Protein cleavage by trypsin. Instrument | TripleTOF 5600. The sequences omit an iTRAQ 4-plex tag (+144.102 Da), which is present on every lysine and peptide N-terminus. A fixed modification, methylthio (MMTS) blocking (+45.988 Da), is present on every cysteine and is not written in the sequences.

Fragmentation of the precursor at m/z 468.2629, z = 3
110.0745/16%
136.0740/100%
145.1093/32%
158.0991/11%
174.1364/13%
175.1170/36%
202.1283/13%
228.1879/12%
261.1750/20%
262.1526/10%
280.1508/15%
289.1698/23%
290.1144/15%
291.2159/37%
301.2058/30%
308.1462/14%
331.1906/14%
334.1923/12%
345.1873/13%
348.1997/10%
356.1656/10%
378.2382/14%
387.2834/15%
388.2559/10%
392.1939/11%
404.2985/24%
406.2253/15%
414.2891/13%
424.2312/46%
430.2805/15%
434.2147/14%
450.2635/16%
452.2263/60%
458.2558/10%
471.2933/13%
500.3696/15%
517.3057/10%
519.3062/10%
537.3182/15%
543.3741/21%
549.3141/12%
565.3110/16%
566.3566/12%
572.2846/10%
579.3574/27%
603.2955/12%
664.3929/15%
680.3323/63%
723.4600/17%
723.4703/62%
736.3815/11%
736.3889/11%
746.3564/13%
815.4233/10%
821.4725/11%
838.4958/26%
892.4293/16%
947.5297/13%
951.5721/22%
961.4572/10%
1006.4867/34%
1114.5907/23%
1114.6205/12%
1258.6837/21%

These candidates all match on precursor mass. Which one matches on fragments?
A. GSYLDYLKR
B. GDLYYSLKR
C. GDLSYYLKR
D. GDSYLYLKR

(A)
Matched b and y ions: 9 for A, 2 for B, 4 for C and 4 for D.

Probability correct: 99%
Ions assigned:
imm(Y): 136.07
cleaved tag: 145.11
a1: 174.14
y1: 175.12
b1: 202.13
a3: 424.23
b3-H2O: 434.21
b3: 452.23
y3-NH3: 543.37
y7-NH3^2: 549.31
b4: 565.31
b5: 680.33
y4: 723.46
y5-NH3: 821.47
y5: 838.50
y6: 951.57
y7: 1114.62